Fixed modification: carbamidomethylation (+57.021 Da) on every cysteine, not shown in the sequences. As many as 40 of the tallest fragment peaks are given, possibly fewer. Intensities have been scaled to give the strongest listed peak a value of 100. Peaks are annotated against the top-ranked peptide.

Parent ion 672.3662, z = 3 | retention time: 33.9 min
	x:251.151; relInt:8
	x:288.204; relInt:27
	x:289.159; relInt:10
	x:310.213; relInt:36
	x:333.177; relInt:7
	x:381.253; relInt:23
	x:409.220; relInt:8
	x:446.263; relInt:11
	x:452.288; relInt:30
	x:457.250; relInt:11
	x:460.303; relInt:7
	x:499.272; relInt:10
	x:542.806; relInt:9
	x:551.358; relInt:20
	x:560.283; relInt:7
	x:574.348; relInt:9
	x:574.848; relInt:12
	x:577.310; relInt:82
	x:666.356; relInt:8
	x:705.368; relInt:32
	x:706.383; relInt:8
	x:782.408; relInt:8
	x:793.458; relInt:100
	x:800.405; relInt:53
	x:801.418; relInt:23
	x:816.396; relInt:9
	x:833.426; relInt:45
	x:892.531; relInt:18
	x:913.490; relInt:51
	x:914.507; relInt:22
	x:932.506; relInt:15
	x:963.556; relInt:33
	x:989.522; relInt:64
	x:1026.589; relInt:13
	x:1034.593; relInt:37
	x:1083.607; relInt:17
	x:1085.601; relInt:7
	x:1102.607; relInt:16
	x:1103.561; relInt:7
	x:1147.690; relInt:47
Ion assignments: 409.220 [y3 +SFR] | 577.310 [y5 +PA] | 289.159 [y5(2+)] | 705.368 [y6 +Q] | 833.426 [y7 +Q] | 932.506 [y8 +V] | 989.522 [y9 +G] | 1102.607 [y10 +I] | 251.151 [b2 +LH] | 499.272 [b4 +FT] | 800.405 [b7 +PGF] | 913.490 [b8 +I] | 457.250 [b8(2+)] | 1026.589 [b9 +I] | 1083.607 [b10 +G] | 560.283 [y5-NH3] | 816.396 [y7-NH3] | 542.806 [y10-H2O(2+)] | 782.408 [b7-H2O] | 666.356 [precursor-H2O(3+)]
Matches:
  LHFTPGFIIGVQQPASFR (prob. 70%)
  LHFTPGFILGVQQPASFR (prob. 30%)
I/L variants: identical fragment masses.
Neutral mass: 2014.077 Da

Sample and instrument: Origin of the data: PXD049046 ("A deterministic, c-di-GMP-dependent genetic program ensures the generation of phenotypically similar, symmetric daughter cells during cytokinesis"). Sampled organism(s): Myxococcus xanthus. Conditions of this sample: material: cells; treatment: biotin 100 µM and cephalexin 35 µg/ml; time: 4 h; medium: 1% CTT liquid medium; extract: streptavidin enrichment of biotinylated proteins, on-bead tryptic digest. Digestion protease: trypsin. MS2 spectra: HCD, acquired on Orbitrap Exploris 480.